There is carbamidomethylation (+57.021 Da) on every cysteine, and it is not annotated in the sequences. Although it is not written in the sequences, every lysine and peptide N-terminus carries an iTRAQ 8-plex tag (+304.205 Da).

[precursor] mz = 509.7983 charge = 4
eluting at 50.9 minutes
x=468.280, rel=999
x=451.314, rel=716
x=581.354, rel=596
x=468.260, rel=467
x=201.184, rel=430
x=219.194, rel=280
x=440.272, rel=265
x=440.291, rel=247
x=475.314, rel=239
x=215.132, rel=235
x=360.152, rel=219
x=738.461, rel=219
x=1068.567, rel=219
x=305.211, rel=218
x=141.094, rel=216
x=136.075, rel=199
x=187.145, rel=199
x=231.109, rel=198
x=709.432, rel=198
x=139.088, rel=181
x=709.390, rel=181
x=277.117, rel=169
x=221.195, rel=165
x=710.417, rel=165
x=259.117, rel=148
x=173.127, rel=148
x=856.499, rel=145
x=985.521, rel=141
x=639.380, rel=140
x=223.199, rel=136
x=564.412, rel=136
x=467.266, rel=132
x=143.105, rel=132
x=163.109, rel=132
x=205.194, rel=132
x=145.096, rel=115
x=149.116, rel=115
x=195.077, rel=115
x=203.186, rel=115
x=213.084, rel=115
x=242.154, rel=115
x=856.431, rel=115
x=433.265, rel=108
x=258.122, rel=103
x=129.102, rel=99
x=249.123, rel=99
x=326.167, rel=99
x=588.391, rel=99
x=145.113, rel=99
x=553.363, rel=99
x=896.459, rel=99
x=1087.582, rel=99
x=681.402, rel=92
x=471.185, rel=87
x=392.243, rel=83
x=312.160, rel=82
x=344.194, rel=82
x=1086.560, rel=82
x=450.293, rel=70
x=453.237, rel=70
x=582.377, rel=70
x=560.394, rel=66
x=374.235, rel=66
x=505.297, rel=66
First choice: YIQFETLVSSIK
Match probability: 99%
Competing matches: n/a
Chemical formula: C81[13C]14H154N20[15N]2O26 | Calculated mass: 2035.1815 Da | Intensity explained: 37% | Bond coverage: 9 of 11 | Measured neutral mass: 2035.164 Da | Order not shown by the fragments: L7-V8
Peak identities:
b1 468.280
y1 451.314
b2 581.354
a1 440.272
y4 738.461
b6-H2O 1068.567
intact tag 305.211
Imm-Y 136.075
b3 709.432
b4 856.499
b5 985.521
y2 564.412
a2 553.363
b6 1086.560
prec-H2O^4 505.297

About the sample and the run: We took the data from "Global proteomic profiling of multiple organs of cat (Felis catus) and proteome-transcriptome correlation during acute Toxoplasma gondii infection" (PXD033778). Derived from Felis catus. Conditions of this sample: time: 7 days post-infection. For digestion, trypsin was used. The mass spectrometer used for acquisition was TripleTOF 5600.